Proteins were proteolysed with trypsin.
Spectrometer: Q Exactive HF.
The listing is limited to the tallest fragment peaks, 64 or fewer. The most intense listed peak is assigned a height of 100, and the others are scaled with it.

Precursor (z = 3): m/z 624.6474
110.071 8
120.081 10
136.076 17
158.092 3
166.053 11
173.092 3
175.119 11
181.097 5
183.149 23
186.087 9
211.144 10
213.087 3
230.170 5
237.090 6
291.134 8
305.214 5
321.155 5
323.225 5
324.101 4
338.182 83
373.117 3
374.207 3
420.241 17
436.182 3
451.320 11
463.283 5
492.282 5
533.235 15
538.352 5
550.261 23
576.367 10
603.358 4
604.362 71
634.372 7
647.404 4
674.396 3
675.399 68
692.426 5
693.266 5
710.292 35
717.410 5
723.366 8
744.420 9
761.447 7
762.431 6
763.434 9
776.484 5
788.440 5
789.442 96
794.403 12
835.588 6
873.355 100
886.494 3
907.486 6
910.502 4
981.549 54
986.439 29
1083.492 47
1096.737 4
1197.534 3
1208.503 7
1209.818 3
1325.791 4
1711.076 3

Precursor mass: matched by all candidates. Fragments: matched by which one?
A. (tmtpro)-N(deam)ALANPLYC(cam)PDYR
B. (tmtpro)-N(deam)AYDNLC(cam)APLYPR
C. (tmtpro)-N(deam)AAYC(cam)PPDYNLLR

A, namely (tmtpro)-N(deam)ALANPLYC(cam)PDYR. For the b and y ions, the match counts are 13 for A, 2 for B and 2 for C.

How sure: 0.99
Peak assignments: 175.119 = y1, 338.182 = y2, 550.261 = y4, 710.292 = y5, 873.355 = y6, 986.439 = y7, 1083.492 = y8, 1197.534 = y9, 420.241 = b1, 604.362 = b3, 675.399 = b4, 789.442 = b5, 886.494 = b6, 158.092 = y1-NH3, 321.155 = y2-NH3, 436.182 = y3-NH3, 533.235 = y4-NH3, 693.266 = y5-NH3, 463.283 = a2, 576.367 = a3, 647.404 = a4, 761.447 = a5, 183.149 = int PL-CO, 186.087 = int AN, 211.144 = int PL, 213.087 = int PD, 324.101 = int YC(cam), 373.117 = int C(cam)PD, 374.207 = int PLY, 136.076 = immonium Y, 305.214 = whole tag